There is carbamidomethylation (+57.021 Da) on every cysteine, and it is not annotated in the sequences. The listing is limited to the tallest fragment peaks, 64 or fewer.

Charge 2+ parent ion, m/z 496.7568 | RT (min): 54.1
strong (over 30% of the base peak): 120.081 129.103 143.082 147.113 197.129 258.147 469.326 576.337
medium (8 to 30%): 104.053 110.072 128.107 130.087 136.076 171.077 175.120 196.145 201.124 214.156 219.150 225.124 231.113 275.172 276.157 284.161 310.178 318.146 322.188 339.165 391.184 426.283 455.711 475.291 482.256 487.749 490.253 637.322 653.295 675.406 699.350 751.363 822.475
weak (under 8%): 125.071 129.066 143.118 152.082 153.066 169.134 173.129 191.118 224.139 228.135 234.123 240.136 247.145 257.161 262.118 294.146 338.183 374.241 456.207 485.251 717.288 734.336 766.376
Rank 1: QLNFVDEK
Assignment confidence: 99%
Calculated monoisotopic mass: 991.4975 Da; Error: +1.6 ppm; Explained intensity: 40%; Cleavages seen: 6 of 7; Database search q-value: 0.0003; Observed mass: 991.499 Da; Order not shown by the fragments: Q1-L2
Explained peaks: y1 147.11; y2 276.16; y3 391.18; y4 490.25; y5 637.32; y6 751.36; y1-H2O 129.10; y1-NH3 130.09; y2-H2O 258.15; y6-NH3 734.34; b2-H2O 224.14; b2-NH3 225.12; b3-H2O 338.18; b3-NH3 339.17; b4-H2O 485.25; b6-H2O 699.35; a2 214.16; p-H2O++ 487.75; imm. F 120.08

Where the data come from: The sample material stems from Bombyx mori. Experimental condition: material: whole animal; time: pupa, day 3 post-pupation; stage: pupa. Digestion enzyme: trypsin. Setup: Orbitrap Exploris 480, HCD.